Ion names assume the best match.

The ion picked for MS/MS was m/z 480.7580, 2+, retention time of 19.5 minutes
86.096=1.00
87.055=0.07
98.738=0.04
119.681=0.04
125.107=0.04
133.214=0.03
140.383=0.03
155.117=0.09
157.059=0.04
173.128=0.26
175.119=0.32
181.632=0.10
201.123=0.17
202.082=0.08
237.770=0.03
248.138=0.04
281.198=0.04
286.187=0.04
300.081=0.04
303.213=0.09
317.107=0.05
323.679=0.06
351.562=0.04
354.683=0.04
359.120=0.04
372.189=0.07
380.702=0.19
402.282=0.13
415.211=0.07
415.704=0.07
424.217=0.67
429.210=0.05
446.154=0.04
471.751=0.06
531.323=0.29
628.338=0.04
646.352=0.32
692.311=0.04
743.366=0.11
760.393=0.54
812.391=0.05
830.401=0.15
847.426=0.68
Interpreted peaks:
y1 +R	175.119
y2 +K	303.213
y3 +V	402.282
y4 +E	531.323
y5 +D	646.352
y5++	323.679
y6 +N	760.393
y6++	380.702
y7 +S	847.426
y7++	424.217
b2 +LS	201.123
y2-NH3	286.187
y5-H2O	628.338
y6-NH3	743.366
y6-NH3++	372.189
y7-NH3	830.401
y7-H2O++	415.211
y7-NH3++	415.704
a2	173.128
precursor-H2O++	471.751
int(SN)	202.082
int(SND)	317.107
int(NDE)	359.120
int(SNDE)	446.154
Imm-L/I	86.096
Imm-N	87.055
Candidate sequences:
  LSNDEVKR - almost certain, 99%
PTMs: none
Elemental formula: C39H69N13O15
Measured neutral mass: 959.501 Da
Termini: one end was not made by the enzyme

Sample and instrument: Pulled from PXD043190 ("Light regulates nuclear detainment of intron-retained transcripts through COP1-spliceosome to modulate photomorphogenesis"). Species sampled: Arabidopsis thaliana. Recorded for this sample: genotype: DCS2 overexpression (YFP tag); treatment: immunoprecipitation bait DCS2 (YFP tag). The peptides come from proteins digested with trypsin. Spectra were recorded on Orbitrap Fusion using HCD fragmentation.